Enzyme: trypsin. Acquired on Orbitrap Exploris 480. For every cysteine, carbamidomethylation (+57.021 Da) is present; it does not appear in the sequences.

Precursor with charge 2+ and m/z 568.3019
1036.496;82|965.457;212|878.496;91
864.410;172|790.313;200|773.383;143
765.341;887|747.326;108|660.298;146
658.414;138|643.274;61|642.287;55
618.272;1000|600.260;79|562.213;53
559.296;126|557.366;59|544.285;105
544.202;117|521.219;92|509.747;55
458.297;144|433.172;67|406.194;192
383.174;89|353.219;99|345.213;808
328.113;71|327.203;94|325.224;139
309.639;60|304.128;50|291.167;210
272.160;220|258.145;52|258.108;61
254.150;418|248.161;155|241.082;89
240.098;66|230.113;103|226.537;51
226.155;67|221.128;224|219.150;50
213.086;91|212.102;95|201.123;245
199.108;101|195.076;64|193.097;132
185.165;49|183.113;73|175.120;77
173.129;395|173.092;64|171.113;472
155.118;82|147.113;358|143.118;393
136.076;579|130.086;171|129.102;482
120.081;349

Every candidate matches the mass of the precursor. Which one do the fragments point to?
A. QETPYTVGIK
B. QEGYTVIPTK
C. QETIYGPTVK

Result: B, QEGYTVIPTK. The b and y ion matches total 3 for A, 8 for B and 3 for C.

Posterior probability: 99%
Annotation:
147.113 y1
248.161 y2
345.213 y3
458.297 y4
557.366 y5
658.414 y6
878.496 y8
258.108 b2
129.102 y1-H2O
130.086 y1-NH3
327.203 y3-H2O
240.098 b2-H2O
241.082 b2-NH3
562.213 b5-NH3
660.298 b6-H2O
773.383 b7-H2O
230.113 a2
559.296 precursor-H2O(2+)
136.076 Y immonium
Probably co-isolated: VATVFPDDGSK (2+, m/z 568.29): b2 171.113, b3 272.160, y3 291.167, y4 406.194, y5 521.219, y6 618.272, y7 765.341, y8 864.410, y9 965.457, y10 1036.496